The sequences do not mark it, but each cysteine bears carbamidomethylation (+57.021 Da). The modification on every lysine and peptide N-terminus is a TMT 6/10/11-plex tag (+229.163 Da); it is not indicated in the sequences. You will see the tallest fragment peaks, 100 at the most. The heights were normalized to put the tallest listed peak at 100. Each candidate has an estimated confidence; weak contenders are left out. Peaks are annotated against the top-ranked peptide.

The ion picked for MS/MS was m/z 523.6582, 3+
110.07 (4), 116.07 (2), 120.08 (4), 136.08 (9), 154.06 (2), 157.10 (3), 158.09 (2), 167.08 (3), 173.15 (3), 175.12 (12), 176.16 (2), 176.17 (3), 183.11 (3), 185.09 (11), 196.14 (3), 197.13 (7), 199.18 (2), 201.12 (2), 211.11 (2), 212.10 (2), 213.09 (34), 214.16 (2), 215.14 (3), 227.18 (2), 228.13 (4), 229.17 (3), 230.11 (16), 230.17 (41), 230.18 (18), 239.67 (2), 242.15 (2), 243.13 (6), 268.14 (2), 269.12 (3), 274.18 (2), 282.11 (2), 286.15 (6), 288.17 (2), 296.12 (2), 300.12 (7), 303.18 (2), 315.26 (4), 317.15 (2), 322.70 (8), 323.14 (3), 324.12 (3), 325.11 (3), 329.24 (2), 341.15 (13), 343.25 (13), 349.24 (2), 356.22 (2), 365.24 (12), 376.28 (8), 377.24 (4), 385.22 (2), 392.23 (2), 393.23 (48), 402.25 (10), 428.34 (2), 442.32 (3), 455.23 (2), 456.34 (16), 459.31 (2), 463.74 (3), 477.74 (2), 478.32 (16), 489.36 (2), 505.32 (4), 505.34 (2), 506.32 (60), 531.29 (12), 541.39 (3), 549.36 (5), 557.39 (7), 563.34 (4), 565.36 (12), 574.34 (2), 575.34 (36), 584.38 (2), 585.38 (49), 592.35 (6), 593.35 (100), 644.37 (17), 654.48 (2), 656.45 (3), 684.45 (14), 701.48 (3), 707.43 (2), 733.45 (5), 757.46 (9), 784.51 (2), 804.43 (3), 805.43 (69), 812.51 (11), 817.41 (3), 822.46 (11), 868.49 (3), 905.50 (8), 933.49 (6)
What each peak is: {"y_1 +R": 175.12, "y_2 +Q": 303.18, "y_3 +V": 402.25, "y_4 +E": 531.29, "y_5 +L": 644.37, "y_6 +I": 757.46, "b_1 +L": 343.25, "b_2 +L": 456.34, "b_3 +E": 585.38, "b_4 +V": 684.45, "b_5 +Q": 812.51, "y_1-17": 158.09, "y_2-17": 286.15, "y_3-17": 385.22, "y_7-17": 868.49, "a_1": 315.26, "a_2": 428.34, "a_3": 557.39, "a_4": 656.45, "a_5": 784.51, "ILE internal": 356.22, "tag ion": 230.17}
Best hit: LLEVQILEVQR 99%
Formula: C68[13C]4H126N17[15N]O20
Calculated monoisotopic mass: 1567.9500 Da
Precursor error: +1.7 ppm
Taxon: Homo sapiens
Precursor neutral mass: 1567.953 Da

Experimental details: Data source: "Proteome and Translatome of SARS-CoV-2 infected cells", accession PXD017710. The specimen is from Homo sapiens. Sample details: run type: fraction series; material: cells; fraction: 5. Proteolysis was carried out with trypsin. The instrument in this experiment was Q Exactive HF; ions were fragmented by HCD.